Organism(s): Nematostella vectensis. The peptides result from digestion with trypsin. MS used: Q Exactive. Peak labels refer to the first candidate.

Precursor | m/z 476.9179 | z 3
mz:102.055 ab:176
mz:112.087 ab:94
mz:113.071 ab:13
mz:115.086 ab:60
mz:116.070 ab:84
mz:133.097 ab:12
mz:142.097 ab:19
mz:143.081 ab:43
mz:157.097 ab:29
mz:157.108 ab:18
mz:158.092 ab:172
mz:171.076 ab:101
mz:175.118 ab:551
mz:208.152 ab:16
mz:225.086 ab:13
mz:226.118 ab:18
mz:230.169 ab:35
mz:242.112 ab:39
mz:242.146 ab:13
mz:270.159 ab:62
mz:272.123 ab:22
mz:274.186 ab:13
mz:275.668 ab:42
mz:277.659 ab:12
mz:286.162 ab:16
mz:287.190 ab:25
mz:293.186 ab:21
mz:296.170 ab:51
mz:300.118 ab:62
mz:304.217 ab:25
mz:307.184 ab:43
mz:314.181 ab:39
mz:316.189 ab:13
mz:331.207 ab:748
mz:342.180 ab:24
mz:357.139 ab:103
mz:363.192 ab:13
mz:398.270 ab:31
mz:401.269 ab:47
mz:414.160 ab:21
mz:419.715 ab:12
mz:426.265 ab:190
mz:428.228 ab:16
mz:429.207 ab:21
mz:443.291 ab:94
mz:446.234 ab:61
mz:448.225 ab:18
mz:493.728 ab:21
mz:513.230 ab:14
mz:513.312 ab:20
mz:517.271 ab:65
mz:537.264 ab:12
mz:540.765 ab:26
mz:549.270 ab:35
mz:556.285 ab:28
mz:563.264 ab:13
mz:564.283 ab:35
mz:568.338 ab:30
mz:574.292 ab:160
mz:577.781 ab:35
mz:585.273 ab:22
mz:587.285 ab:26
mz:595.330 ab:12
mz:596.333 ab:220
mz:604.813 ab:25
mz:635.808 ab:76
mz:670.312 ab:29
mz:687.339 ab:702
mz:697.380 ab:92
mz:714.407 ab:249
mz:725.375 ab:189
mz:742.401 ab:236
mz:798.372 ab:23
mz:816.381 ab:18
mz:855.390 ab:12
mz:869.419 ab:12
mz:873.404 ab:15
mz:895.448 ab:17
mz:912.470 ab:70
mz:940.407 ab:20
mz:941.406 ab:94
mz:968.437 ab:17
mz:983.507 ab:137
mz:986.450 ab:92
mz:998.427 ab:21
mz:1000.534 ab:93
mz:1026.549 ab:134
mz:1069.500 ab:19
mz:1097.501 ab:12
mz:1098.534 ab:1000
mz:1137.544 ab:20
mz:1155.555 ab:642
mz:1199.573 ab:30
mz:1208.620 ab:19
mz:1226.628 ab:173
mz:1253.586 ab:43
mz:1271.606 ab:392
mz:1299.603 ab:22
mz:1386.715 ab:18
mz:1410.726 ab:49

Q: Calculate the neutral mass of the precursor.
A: 1427.732 Da, obtained as 3 × (m/z − 1.00728).

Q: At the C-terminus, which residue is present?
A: Arginine, R.

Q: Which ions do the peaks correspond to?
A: 175.118 y1; 274.186 y2; 331.207 y3; 446.234 y4; 517.271 y5; 574.292 y6; 687.339 y7; 816.381 y8; 873.404 y9; 986.450 y10; 493.728 y10(2+); 287.190 b1; 443.291 b2; 307.184 b4(2+); 742.401 b5; 428.228 b6(2+); 912.470 b7; 983.507 b8; 1098.534 b9; 1155.555 b10; 157.108 y1-H2O; 158.092 y1-NH3; 314.181 y3-NH3; 429.207 y4-NH3; 556.285 y6-H2O; 670.312 y7-NH3; 798.372 y8-H2O; 855.390 y9-H2O; 968.437 y10-H2O; 563.264 y11-NH3(2+); 426.265 b2-NH3; 270.159 b3-NH3(2+); 596.333 b4-NH3; 725.375 b5-NH3; 363.192 b5-NH3(2+); 419.715 b6-NH3(2+); 895.448 b7-NH3; 448.225 b7-NH3(2+); 540.765 b9-H2O(2+); 1137.544 b10-H2O; 714.407 a5; 143.081 int P(ox)G-CO; 157.097 int GV; 171.076 int P(ox)G; 242.112 int P(ox)GA; 272.123 int DGV; 300.118 int P(ox)GE; 357.139 int GEP(ox)G; 414.160 int P(ox)GADG; 513.230 int P(ox)GADGV; 102.055 imm. E; 112.087 imm. R-NH3; 230.169 cleaved tag

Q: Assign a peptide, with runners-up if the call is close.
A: (tmt)-GRP(ox)GEP(ox)GADGVR, 0.90

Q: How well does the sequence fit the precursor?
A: Calculated m/z 476.9179 implies an error of -0.1 ppm.

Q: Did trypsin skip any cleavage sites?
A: Zero.

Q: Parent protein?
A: Uncharacterized protein (NEMVEDRAFT_v1g127124, A7SQ58), residues 107 to 118.

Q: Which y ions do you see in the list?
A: y1, y2, y3, y4, y5, y6, y7, y8, y9 and y10.